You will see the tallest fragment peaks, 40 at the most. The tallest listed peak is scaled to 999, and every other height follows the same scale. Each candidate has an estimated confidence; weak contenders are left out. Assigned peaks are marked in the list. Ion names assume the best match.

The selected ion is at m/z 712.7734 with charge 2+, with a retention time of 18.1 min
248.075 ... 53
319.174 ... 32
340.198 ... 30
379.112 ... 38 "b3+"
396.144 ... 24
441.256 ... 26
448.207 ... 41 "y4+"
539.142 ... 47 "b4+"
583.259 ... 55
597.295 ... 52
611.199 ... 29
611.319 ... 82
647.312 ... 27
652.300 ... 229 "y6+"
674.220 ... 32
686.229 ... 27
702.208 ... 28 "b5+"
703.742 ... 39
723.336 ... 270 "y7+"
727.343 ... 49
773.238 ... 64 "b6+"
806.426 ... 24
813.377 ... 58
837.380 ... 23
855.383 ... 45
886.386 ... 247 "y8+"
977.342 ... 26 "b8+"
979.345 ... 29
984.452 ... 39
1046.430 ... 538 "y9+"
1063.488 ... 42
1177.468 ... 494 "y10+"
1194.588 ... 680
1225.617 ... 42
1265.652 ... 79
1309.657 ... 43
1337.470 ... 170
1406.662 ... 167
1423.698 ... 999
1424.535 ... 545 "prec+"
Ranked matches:
- SC[Carbamidomethyl]MC[Carbamidomethyl]YAGFEGDK	0.99
Calculated monoisotopic mass: 1423.5207 Da
Error: +8.1 ppm
Intensity explained: 46%
Observed mass: 1423.532 Da

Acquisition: The sample was obtained from Phytophthora nicotianae. Experimental condition: material: zoospore flagella membrane fraction; time: zoospore stage; medium: V8 liquid medium, then 2% water agar for 7 days, zoospores released in water; extract: membrane-enriched (Mem-PER), SDS-PAGE gel band in-gel tryptic digest. Protease for the digest: trypsin. Tandem mass spectra were obtained on timsTOF Pro.